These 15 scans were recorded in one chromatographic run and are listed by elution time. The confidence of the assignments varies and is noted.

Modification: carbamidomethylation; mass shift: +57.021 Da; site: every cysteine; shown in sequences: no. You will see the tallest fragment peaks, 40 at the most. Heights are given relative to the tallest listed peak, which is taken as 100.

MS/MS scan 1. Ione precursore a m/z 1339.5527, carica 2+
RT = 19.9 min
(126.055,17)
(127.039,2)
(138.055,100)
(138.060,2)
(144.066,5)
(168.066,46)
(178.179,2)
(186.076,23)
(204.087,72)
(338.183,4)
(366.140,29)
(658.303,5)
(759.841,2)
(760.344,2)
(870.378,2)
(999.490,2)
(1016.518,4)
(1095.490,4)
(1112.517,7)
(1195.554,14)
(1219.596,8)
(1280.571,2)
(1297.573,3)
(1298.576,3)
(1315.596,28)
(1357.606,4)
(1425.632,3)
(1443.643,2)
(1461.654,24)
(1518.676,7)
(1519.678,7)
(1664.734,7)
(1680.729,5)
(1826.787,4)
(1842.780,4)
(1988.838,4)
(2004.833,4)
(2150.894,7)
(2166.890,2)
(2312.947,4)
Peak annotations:
ion	m/z
y2 +YR	338.183
y7	870.378
HexNAc fragment	138.055
HexNAc fragment	144.066
HexNAc-2H2O	168.066
HexNAc-H2O	186.076
HexNAc	204.087
HexHexNAc	366.140
Y1++	658.303
Y2++	759.841
Y0	1112.517
Y1	1315.596
Y1+Fuc	1461.654
Y2	1518.676
Y2+Fuc	1664.734
Y3	1680.729
Y4	1842.780
Y5	2004.833
Y2++ isotope	760.344
Y2 isotope	1519.678
Matches:
- KNASNMEYR with an N-glycan of about 1566 Da, composition not settled, probability 90%

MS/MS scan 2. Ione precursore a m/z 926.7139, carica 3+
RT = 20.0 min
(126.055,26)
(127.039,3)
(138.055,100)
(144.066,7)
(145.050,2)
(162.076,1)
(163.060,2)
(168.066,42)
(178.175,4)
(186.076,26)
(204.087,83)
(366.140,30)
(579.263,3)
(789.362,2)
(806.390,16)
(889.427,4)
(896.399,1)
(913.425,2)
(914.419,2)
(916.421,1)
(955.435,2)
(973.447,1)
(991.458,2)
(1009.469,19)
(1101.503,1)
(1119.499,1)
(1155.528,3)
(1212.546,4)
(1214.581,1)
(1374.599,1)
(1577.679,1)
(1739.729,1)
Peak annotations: no assignments
Matches: unidentified

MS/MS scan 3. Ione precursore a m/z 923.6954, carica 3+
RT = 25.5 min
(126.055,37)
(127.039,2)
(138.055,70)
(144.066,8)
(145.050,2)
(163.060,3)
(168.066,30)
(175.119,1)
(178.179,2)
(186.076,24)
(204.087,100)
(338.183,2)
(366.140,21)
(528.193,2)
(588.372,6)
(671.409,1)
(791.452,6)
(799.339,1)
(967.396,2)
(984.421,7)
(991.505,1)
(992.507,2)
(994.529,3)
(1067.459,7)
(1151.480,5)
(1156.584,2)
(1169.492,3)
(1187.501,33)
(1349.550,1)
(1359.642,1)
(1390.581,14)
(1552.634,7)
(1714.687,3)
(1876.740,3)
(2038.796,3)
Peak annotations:
ion	m/z
y1 +R	175.119
y2 +Y	338.183
y6	799.339
HexNAc fragment	138.055
HexNAc fragment	144.066
HexNAc-2H2O	168.066
HexNAc-H2O	186.076
HexNAc	204.087
HexHexNAc	366.140
Hex2HexNAc	528.193
Y0	984.421
Y1	1187.501
Y2	1390.581
Y3	1552.634
Y4	1714.687
Y5	1876.740
Matches:
- N[Glycan:HexNAc4Hex6]ASNMEYR, probability 90%
Modifications: an N-glycan of composition HexNAc4Hex6 on N1
Formula: C107H173N17O65S
Precursor mass error: +6.1 ppm
Cleavages seen: 3 of 7
Order not shown by the fragments: N1-A2, S3-E6

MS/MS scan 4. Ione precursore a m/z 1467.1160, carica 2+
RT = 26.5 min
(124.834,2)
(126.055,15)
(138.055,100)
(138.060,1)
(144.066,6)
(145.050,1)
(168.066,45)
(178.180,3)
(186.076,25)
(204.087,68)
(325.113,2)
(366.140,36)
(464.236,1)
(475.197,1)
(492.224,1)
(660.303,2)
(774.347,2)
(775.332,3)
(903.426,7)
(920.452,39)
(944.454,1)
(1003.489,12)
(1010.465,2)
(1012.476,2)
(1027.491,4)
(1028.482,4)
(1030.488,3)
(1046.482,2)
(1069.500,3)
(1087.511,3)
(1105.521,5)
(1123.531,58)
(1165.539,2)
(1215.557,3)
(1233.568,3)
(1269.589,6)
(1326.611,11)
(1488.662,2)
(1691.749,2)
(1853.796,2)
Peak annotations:
ion	m/z
y4	492.224
b6	660.303
b7 +N	774.347
y4-NH3	475.197
HexNAc fragment	138.055
HexNAc fragment	144.066
HexNAc-2H2O	168.066
HexNAc-H2O	186.076
HexNAc	204.087
HexHexNAc	366.140
Y0	920.452
Y1	1123.531
Y1+Fuc	1269.589
Y2	1326.611
Y3	1488.662
Matches:
- LSVECANK with an N-glycan of about 2013 Da, composition not settled, probability 90%

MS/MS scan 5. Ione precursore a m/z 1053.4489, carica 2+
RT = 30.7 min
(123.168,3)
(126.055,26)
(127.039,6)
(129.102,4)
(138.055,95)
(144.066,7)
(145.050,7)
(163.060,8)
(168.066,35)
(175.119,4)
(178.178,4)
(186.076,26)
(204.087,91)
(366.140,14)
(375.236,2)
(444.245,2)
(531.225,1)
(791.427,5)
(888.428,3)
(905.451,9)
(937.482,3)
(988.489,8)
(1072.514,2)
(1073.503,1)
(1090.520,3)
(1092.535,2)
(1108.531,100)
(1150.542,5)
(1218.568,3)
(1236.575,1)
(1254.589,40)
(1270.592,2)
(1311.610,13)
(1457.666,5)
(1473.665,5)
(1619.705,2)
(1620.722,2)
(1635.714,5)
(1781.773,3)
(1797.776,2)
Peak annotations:
ion	m/z
y1 +R	175.119
y3 +TV	375.236
b5	531.225
HexNAc fragment	138.055
HexNAc fragment	144.066
HexNAc-2H2O	168.066
HexNAc-H2O	186.076
HexNAc	204.087
HexHexNAc	366.140
Y0	905.451
Y1	1108.531
Y1+Fuc	1254.589
Y2	1311.610
Y2+Fuc	1457.666
Y3	1473.665
Y4	1635.714
Y5	1797.776
Matches:
- AMDN[Glycan:HexNAc2Hex4Fuc1]VTVR, probability 90%
Modifications: an N-glycan of composition HexNAc2Hex4Fuc1 on N4
Formula: C82H140N14O47S
Precursor mass error: +5.5 ppm
Cleavages seen: 2 of 7
Order not shown by the fragments: A1-V5, T6-V7

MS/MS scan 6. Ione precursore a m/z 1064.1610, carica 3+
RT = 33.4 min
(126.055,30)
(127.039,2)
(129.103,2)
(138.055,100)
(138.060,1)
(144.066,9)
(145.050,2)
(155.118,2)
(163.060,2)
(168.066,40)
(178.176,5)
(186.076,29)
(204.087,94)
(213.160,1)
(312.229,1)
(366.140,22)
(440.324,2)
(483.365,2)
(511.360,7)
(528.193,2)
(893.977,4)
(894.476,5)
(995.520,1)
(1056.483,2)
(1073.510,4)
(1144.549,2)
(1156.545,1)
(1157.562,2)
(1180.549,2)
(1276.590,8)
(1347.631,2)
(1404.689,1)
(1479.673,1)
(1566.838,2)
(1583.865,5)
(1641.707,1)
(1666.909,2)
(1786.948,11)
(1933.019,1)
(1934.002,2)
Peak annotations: no assignments
Matches: no reliable match

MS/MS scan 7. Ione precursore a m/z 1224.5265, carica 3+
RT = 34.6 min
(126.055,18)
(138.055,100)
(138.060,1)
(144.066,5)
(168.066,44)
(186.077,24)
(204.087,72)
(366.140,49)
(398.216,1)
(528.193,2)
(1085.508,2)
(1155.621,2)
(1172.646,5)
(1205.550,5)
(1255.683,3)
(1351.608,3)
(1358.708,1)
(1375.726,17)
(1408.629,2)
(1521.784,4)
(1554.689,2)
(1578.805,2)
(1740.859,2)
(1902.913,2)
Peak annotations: no assignments
Matches: no reliable match

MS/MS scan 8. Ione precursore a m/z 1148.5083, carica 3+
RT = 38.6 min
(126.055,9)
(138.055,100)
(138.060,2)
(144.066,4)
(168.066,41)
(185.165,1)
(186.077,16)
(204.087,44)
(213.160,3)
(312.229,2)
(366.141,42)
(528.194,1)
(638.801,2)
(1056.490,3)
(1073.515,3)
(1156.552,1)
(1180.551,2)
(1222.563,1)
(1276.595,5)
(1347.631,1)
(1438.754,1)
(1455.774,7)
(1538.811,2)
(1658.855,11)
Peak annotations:
ion	m/z
y10	1073.515
b2 +VL	213.160
b3 +V	312.229
y10-NH3	1056.490
a2	185.165
HexNAc fragment	138.055
HexNAc fragment	144.066
HexNAc-2H2O	168.066
HexNAc-H2O	186.077
HexNAc	204.087
HexHexNAc	366.141
Hex2HexNAc	528.194
Y0	1455.774
Y1	1658.855
Matches:
- VLVAPPSEEANTTK plus an N-glycan near 1988 Da; its composition is open, probability 90%

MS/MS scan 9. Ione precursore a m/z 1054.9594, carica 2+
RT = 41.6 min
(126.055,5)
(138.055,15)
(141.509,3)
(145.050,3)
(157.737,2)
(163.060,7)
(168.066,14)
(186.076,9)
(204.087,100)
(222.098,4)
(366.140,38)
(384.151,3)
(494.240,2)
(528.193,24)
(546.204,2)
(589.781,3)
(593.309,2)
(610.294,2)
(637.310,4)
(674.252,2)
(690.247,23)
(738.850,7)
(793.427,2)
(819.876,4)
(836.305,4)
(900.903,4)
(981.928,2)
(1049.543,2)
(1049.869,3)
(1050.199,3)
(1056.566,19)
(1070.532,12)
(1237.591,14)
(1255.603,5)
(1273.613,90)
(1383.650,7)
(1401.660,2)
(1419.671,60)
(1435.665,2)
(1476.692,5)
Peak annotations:
ion	m/z
y4	494.240
y5 +V	593.309
y7 +TV	793.427
HexNAc fragment	138.055
HexNAc-2H2O	168.066
HexNAc-H2O	186.076
HexNAc	204.087
HexHexNAc	366.140
Hex2HexNAc	528.193
Y1++	637.310
Y2++	738.850
Y3++	819.876
Y4++	900.903
Y5++	981.928
Y0	1070.532
Y1	1273.613
Y1+Fuc	1419.671
Y2	1476.692
Matches:
- N[Glycan:HexNAc2Hex3Fuc1]YTVVMSTR, probability 90%
Modifications: an N-glycan of composition HexNAc2Hex3Fuc1 on N1
Formula: C85H141N15O44S
Precursor mass error: +3.1 ppm
Cleavages seen: 3 of 8
Protein's organism: Mus musculus
Order not shown by the fragments: N1-Y2, T3-V4, M6-R9

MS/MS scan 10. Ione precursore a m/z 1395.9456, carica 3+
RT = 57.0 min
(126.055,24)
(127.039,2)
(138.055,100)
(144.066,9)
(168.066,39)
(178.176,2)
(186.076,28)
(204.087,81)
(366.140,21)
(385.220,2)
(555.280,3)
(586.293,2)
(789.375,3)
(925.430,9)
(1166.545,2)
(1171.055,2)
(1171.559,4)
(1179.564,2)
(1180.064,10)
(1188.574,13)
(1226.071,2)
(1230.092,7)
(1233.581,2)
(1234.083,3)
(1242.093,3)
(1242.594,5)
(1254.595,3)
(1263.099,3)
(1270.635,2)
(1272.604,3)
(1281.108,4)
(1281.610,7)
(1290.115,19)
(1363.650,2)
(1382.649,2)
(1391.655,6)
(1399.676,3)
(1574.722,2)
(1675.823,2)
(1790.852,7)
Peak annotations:
ion	m/z
y3 +HTK	385.220
y5 +SN	586.293
b4	555.280
b8	925.430
b10 +FV	1171.559
b11 +V	1270.635
b12 +E	1399.676
b14 +YI	1675.823
b15 +D	1790.852
b12-NH3	1382.649
HexNAc fragment	138.055
HexNAc fragment	144.066
HexNAc-2H2O	168.066
HexNAc-H2O	186.076
HexNAc	204.087
HexHexNAc	366.140
Y1++	1290.115
Y2++	1391.655
Matches:
- HNFRPGTDFVVEYIDSNHTK carrying about 1810 Da of N-glycan of unsettled composition, probability 90%

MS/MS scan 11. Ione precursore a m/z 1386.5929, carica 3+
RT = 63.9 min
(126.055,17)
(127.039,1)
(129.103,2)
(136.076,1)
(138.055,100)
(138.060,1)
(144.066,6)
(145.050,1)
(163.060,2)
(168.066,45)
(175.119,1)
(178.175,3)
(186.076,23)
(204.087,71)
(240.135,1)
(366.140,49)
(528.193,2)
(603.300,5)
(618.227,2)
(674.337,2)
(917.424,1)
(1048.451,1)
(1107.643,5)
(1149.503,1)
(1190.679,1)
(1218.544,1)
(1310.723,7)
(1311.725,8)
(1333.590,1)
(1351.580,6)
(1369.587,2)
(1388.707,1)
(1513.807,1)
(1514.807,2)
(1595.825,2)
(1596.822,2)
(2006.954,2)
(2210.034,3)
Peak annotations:
ion	m/z
y5	603.300
y6 +A	674.337
y8 +NE	917.424
y9 +M	1048.451
y10 +T	1149.503
b12	1333.590
y1-H2O	129.103
HexNAc fragment	138.055
HexNAc fragment	144.066
HexNAc-2H2O	168.066
HexNAc-H2O	186.076
HexNAc	204.087
HexHexNAc	366.140
Hex2HexNAc	528.193
Y0	2006.954
Y1	2210.034
Matches:
- AVISMLNETMNEAPEETK, glycosylated (about 2150 Da of glycan, composition uncertain), taking the precursor as the M+1 isotope peak, probability 90%

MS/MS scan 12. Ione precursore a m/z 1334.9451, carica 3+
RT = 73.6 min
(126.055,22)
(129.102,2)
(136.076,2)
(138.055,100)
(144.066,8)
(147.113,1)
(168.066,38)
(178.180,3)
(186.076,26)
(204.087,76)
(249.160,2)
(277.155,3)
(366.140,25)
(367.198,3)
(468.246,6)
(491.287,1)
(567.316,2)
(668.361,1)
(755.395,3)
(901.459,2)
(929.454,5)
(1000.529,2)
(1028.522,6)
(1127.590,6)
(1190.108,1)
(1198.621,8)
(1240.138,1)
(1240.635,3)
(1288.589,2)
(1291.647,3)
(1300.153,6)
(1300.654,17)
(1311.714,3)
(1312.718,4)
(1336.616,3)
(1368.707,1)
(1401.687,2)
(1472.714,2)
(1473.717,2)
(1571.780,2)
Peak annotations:
ion	m/z
y1 +K	147.113
y3 +GY	367.198
y4 +T	468.246
y5 +V	567.316
y6 +T	668.361
y7 +S	755.395
y13	1368.707
b2 +YI	277.155
b4 +IT	491.287
b7 +WDH	929.454
b8 +V	1028.522
b9 +V	1127.590
b10 +A	1198.621
b11 +L	1311.714
y1-H2O	129.102
a2	249.160
a7	901.459
a8	1000.529
HexNAc fragment	138.055
HexNAc fragment	144.066
HexNAc-2H2O	168.066
HexNAc-H2O	186.076
HexNAc	204.087
HexHexNAc	366.140
Y1++	1300.153
Y2++	1401.687
immonium Y	136.076
Y1++ isotope	1300.654
b11 isotope	1312.718
Matches:
- YIITWDHVVALSNESTVTGYK carrying about 1607 Da of N-glycan of unsettled composition, probability 90%

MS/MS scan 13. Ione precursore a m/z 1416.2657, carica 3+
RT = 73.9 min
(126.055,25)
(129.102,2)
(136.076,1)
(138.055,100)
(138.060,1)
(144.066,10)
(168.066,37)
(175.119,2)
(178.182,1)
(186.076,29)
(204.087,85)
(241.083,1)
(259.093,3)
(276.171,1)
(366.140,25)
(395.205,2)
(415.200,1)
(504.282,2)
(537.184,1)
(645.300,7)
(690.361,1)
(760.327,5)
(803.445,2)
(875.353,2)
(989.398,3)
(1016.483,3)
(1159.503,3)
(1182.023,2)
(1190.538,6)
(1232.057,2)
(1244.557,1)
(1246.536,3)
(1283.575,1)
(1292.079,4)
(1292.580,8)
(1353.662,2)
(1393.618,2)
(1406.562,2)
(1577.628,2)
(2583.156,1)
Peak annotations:
ion	m/z
y1 +R	175.119
y3 +GY	395.205
y5 +SY	645.300
y6 +D	760.327
y7 +D	875.353
y8 +N	989.398
y10 +GL	1159.503
y11 +S	1246.536
y12 +C	1406.562
y14 +GN	1577.628
b2 +FK	276.171
b4 +LD	504.282
b5 +W	690.361
b6 +L	803.445
HexNAc fragment	138.055
HexNAc fragment	144.066
HexNAc-2H2O	168.066
HexNAc-H2O	186.076
HexNAc	204.087
HexHexNAc	366.140
Y0++	1190.538
Y1++	1292.079
Y2++	1393.618
Y1	2583.156
LDW internal	415.200
immonium Y	136.076
Y1++ isotope	1292.580
Matches:
- FKLDWLGN[Glycan:HexNAc6Hex4]CSGLNDDSYGYR, probability 90%
Modifications: an N-glycan of composition HexNAc6Hex4 on N8
Formula: C177H268N34O84S
Precursor mass error: +6.8 ppm
Cleavages seen: 13 of 19
Protein's organism: Mus musculus
Order not shown by the fragments: F1-K2, L3-D4, G7-N8, G11-L12, S16-Y17, G18-Y19

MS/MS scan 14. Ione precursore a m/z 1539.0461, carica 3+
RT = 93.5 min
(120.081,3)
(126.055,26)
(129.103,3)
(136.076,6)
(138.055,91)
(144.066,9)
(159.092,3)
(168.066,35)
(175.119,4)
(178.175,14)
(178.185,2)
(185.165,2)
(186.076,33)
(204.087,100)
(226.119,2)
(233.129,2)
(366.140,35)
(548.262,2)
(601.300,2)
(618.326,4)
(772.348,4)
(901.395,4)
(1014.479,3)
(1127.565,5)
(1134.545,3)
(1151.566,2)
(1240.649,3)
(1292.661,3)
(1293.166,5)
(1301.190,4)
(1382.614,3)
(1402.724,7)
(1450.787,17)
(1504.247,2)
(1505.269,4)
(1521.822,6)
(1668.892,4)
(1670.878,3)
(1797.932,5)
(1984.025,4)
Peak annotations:
ion	m/z
y1 +R	175.119
y5	548.262
y7 +SH	772.348
y8 +E	901.395
y9 +L	1014.479
y10 +L	1127.565
y11 +I	1240.649
y13 +PI	1450.787
y14 +A	1521.822
y15 +F	1668.892
y16 +E	1797.932
y18 +SV	1984.025
b6	618.326
b11	1151.566
b3-H2O	226.119
b6-NH3	601.300
b11-NH3	1134.545
HexNAc fragment	138.055
HexNAc fragment	144.066
HexNAc-2H2O	168.066
HexNAc-H2O	186.076
HexNAc	204.087
HexHexNAc	366.140
Y0++	1301.190
Y1++	1402.724
Y2++	1504.247
immonium F	120.081
Matches:
- ATAFNLSVEFAPIILLESHCAAAR, glycosylated (about 2013 Da of glycan, composition uncertain), taking the precursor as the M+1 isotope peak, probability 90%

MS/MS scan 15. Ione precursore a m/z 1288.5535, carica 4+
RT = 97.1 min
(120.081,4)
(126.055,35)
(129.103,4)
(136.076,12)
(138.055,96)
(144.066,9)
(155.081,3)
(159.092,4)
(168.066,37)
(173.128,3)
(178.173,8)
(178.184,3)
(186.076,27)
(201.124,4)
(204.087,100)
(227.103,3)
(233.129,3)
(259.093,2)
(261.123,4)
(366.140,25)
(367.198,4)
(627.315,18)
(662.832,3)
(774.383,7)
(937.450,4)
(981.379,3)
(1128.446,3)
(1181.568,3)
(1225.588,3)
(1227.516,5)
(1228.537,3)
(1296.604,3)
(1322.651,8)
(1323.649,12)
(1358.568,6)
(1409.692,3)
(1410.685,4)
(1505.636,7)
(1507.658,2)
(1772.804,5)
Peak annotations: no assignments
Matches: unknown

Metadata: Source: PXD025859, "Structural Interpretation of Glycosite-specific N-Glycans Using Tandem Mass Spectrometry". Proteins reduced (DTT), alkylated (iodoacetamide), trypsin digested twice, desalted on C18/HLB; intact glycopeptides enriched by Oasis MAX and/or ZIC-HILIC in different orders; some treated with exoglycosidases; LC-MS/MS on Orbitrap Fusion Lumos with stepped collision energy. Recorded for this sample: organism: Mus musculus; material: brain; treatment: sialidase. The digest was prepared with trypsin. Data were collected with HCD fragmentation on Orbitrap Fusion Lumos.